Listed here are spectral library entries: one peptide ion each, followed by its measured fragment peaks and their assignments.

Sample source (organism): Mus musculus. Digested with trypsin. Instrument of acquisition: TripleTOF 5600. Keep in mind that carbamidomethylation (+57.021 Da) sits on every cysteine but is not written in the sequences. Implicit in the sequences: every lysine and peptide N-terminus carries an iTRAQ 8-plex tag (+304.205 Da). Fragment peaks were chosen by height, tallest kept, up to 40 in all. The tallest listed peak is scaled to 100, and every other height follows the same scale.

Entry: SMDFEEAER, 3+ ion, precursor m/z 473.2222
102.06	6	immonium E
104.05	7	immonium M
141.09	5	?
147.11	5	?
155.08	11	?
158.09	18	?
160.09	100	?
162.10	14	?
173.09	6	EA-CO internal
175.12	33	y1
201.09	6	EA internal
201.18	8	?
203.18	10	?
219.20	5	?
221.19	10	?
235.11	12	?
249.12	5	?
269.12	7	?
287.13	4	y2-NH3
287.14	5	?
304.16	8	y2
305.21	7	whole tag
317.20	7	?
323.22	9	?
358.17	5	y3-NH3
374.23	31	?
375.20	26	y3
392.24	21	?
392.25	13	b1
486.23	7	y4-H2O
495.29	5	a2
504.24	42	y4
523.28	12	b2
615.27	12	y5-H2O
633.28	23	y5
633.31	8	?
638.31	50	b3
638.34	6	?
780.35	19	y6
895.38	8	y7
P(correct): 99%

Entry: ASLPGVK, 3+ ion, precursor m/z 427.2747
110.07	21	?
127.09	15	PG-CO internal
129.10	8	?
141.09	10	?
143.10	21	?
145.10	27	?
147.11	12	?
155.08	49	PG internal
160.09	46	?
161.11	7	?
162.09	10	?
201.18	51	?
203.18	13	?
205.19	10	?
215.12	10	?
219.19	35	?
221.19	9	?
223.20	9	?
226.16	8	?
304.23	10	?
305.21	12	?
305.21	20	whole tag
348.25	10	a1
374.23	13	?
376.25	85	b1
392.24	8	?
433.27	15	?
435.28	22	a2
445.27	100	b2-H2O
451.32	79	y1
463.28	95	b2
548.37	23	a3
550.38	17	y2
550.40	10	?
558.35	19	b3-H2O
576.36	35	b3
607.40	56	y3
639.33	9	?
704.46	32	y4
730.44	13	b5
P(correct): 99%

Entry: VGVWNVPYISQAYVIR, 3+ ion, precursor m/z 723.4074
130.07	12	?
136.08	11	immonium Y
145.10	7	?
159.09	24	immonium W
171.06	6	?
175.12	15	y1
233.13	26	PY-CO internal
261.12	22	PY internal
271.17	7	y2-NH3
284.10	12	?
287.14	12	SQA internal
301.13	8	WN internal
305.21	10	whole tag
404.28	47	b1
418.30	6	?
461.30	43	b2
517.36	6	?
532.37	23	a3
550.34	8	y4
560.37	60	b3
621.37	14	y5
646.40	9	?
746.45	19	b4
749.44	9	y6
764.35	6	?
774.46	9	?
836.46	45	y7
860.49	59	b5
860.52	13	?
891.44	7	?
893.45	6	?
949.52	11	?
949.56	18	y8
949.58	7	?
959.53	8	?
959.57	19	b6
1112.59	15	?
1112.63	17	y9
1209.63	23	?
1209.66	100	y10
P(correct): 99%